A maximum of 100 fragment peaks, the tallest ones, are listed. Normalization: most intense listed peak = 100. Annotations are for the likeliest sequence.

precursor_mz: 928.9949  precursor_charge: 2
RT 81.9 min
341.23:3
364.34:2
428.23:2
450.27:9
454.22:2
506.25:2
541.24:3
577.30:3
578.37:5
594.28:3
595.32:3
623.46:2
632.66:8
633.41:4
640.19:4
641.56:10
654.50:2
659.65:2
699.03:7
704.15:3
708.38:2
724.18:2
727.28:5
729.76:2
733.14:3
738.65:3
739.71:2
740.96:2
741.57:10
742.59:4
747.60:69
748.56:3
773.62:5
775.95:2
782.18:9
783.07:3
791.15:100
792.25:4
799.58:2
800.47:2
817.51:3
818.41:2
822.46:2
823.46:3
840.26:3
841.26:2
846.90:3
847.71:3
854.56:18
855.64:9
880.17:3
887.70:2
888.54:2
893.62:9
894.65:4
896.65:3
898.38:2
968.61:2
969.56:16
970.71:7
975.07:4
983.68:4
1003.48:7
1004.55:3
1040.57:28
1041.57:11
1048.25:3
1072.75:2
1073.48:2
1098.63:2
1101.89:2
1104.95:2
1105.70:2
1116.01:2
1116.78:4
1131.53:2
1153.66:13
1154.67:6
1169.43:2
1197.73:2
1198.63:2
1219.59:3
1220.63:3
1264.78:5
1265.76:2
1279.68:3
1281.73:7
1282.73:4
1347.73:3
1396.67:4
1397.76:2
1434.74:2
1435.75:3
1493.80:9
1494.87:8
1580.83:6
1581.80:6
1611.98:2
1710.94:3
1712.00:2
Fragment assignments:
| m/z | ion |
|---|---|
| 791.15 | y14(2+) |
| 747.60 | y13(2+) |
| 1040.57 | y9 |
| 854.56 | y7 |
| 969.56 | y8 |
| 1153.66 | y10 |
| 1041.57 | y9 iso1 |
| 741.57 | y6 |
| 641.56 | y11(2+) |
| 855.64 | y7 iso1 |
| 1493.80 | y13 |
| 782.18 | y14-H2O(2+) |
| 450.27 | y4 |
| 632.66 | y11-H2O(2+) |
| 1494.87 | y13 iso1 |
| 1281.73 | y11 |
| 1003.48 | b9 |
| 699.03 | y12(2+) |
| 970.71 | y8 iso1 |
| 1580.83 | y14 |
| 1581.80 | y14 iso1 |
| 1154.67 | y10 iso1 |
| 1264.78 | y11-NH3 |
| 578.37 | y5 |
| 1282.73 | y11 iso1 |
| 742.59 | y6 iso1 |
| 1396.67 | y12 |
| 577.30 | y10(2+) |
| 817.51 | b7 |
| 1279.68 | b11 |
| 1004.55 | b9 iso1 |
| 1710.94 | b15 |
| 1098.63 | b10-H2O |
| 888.54 | b8 |
| 1265.76 | y11-NH3 iso1 |
| 1712.00 | b15 iso1 |
| 1397.76 | y12 iso1 |
| 818.41 | b7 iso1 |
Rank 1: YISPDQLADLYKGFVK [confident, 99%]
Modified residues: none
Formula: C88H133N19O25
Calculated monoisotopic mass: 1855.9720 Da
Precursor error: +1.7 ppm
Protein: phosphopyruvate hydratase (ENO1, A0A8V0Z0U1)
Protein positions: 281-296
Organism: Gallus gallus
Observed mass: 1855.975 Da

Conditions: Sample source (organism): Gallus gallus. Recorded for this sample: material: spermatozoa. The protease used was trypsin. The experiment used LTQ Orbitrap Velos as its mass spectrometer. The fragment scans are low resolution (about ±0.5 m/z).